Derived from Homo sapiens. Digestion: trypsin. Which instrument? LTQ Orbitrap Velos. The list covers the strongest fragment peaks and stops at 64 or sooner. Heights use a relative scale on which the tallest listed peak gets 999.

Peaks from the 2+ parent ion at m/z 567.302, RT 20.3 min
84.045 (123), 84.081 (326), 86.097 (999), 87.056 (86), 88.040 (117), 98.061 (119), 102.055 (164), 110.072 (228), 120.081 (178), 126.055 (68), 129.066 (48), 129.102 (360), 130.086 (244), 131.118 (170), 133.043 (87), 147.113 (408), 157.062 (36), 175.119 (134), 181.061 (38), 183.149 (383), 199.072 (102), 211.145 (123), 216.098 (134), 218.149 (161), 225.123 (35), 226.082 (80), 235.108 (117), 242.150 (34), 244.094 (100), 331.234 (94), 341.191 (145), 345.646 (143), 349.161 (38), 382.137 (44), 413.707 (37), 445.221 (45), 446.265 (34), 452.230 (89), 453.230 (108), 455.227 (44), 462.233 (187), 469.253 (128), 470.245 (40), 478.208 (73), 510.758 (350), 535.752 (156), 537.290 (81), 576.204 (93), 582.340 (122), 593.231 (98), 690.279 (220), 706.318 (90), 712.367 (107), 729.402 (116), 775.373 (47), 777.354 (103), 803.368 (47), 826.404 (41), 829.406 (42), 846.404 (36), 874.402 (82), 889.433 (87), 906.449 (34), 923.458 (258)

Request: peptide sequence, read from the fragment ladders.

The precursor's neutral mass is 1132.589 Da, given m/z 567.302 and charge 2+.

Reading from the C-terminal end, the y series starts at water plus a proton (19.018):
y1 147.113: +128.095 = K
y2 218.149: +71.036 = A
y3 331.234: +113.085 = L/I
y4 446.265: +115.031 = D
y6 712.367: +266.102 = a gap that may be E + H (this step gives no order)
y7 826.404: +114.037 = N
y8 923.458: +97.054 = P
Gap between the last y ion and the whole peptide (MH+): 210.14 = a gap that may be L/I + P (this step gives no order)

With a proton (1.007) as the starting point, the b ladder from the N-terminus reads:
b2 211.145: +210.138 = a gap that may be L/I + P (this step gives no order)
b ion 803.368: +592.223 = a gap (residues unknown)
Last b ion to whole peptide (MH+, less water): 312.22 = possibly R + R

So far the sequence reads <210.138>PN<266.102>DLAK, with masses in place of the unread parts. Mass does not tell L from I, so L stands for either.

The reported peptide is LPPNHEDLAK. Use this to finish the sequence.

LP accounts for the 210.138 gap (calc. 210.137).
HE accounts for the 266.102 gap (calc. 266.102).
The peptide's calculated mass is 1132.588 Da.

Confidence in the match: 99%
Peak assignments:
m/z 86.097: immonium L/I
m/z 147.113: y1
m/z 183.149: a2
m/z 129.102: y1-H2O
m/z 510.758: y9++
m/z 84.081: immonium K-NH3
m/z 923.458: y8
m/z 130.086: y1-NH3
m/z 110.072: immonium H
m/z 462.233: y8++
m/z 102.055: immonium E
m/z 218.149: y2
m/z 84.045: immonium E-H2O
m/z 211.145: b2
m/z 88.040: immonium D
m/z 453.230: y8-H2O++
m/z 712.367: y6
m/z 593.231: PNHED internal
m/z 331.234: y3
m/z 706.318: PNHEDL internal
m/z 87.056: immonium N
m/z 478.208: PNHE internal
m/z 803.368: b7
m/z 775.373: a7
m/z 382.137: HED internal
m/z 826.404: y7
m/z 349.161: PNH internal
m/z 413.707: y7++
m/z 446.265: y4